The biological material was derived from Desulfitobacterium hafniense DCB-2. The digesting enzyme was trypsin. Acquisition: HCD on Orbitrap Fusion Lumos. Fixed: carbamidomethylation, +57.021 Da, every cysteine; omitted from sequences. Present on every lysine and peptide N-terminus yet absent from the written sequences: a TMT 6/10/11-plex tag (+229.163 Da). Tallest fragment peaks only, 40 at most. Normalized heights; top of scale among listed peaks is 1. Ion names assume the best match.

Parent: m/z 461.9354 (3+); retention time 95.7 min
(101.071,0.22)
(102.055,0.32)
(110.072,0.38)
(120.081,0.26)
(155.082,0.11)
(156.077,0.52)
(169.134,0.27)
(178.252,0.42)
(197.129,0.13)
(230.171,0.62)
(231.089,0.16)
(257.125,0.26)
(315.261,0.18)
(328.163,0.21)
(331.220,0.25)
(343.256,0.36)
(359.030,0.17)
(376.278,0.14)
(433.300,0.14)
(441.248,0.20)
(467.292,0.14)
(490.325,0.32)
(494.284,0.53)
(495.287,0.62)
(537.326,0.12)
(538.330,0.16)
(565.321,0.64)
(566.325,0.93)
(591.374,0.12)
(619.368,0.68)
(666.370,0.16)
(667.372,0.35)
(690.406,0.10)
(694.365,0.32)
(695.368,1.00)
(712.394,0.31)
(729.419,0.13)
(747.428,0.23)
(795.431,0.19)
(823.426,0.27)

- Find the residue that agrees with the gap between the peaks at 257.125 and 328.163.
  Peak-to-peak difference 71.038; matches alanine (A), residue mass 71.037.

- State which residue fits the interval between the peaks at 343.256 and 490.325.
  Gap 147.069: phenylalanine (F), residue mass 147.068.

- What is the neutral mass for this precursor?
  1382.784 Da, from (m/z − 1.00728) × 3.

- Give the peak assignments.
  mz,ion
102.06,imm. E
110.07,imm. H
120.08,imm. F
156.08,y_1
230.17,intact tag
257.13,y_2
315.26,a_1
328.16,y_3
343.26,b_1
441.25,y_4
490.33,b_2
591.37,a_3
619.37,b_3
690.41,b_4
729.42,b_5-H2O
747.43,b_5

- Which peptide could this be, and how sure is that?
  IFEAGPVIATH
Confidence: 99%

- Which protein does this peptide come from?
  DegV family protein (Dhaf_2801, B8FXA6), residues 259 to 269.

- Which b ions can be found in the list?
  b1, b2, b3, b4 and b5.

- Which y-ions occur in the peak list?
  y1, y2, y3 and y4.